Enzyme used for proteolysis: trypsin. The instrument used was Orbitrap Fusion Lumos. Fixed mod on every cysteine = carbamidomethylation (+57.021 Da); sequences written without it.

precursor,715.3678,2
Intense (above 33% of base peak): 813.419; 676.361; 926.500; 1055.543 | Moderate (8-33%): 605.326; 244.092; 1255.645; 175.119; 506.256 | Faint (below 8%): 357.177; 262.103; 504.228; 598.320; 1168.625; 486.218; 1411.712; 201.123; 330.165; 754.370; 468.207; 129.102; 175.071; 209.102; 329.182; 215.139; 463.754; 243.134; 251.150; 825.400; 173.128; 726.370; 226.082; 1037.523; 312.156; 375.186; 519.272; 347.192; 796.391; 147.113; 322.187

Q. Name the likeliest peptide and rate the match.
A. SSSLELHAVTTER [firm]

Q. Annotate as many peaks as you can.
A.
ion	m/z
y1	175.119
y4	506.256
y5	605.326
y6	676.361
y7	813.419
y8	926.500
y8^2+	463.754
y9	1055.543
y10	1168.625
y11	1255.645
b2	175.071
b3	262.103
b4	375.186
b5	504.228
b7	754.370
b8	825.400
y6-NH3^2+	330.165
y7-NH3	796.391
y9-H2O	1037.523
y9-H2O^2+	519.272
b3-H2O	244.092
b4-H2O	357.177
b5-H2O	486.218
a4	347.192
a7	726.370
internal SL-CO	173.128
internal SL	201.123
internal HA	209.102
internal LE-CO	215.139
internal LE	243.134
internal LH	251.150
internal LHA	322.187

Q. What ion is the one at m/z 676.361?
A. The m/z 676.361 peak is y6, meaning the last 6 residues (AVTTER), charge 1+.

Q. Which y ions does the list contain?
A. y1, y4, y5, y6, y7, y8, y9, y10 and y11.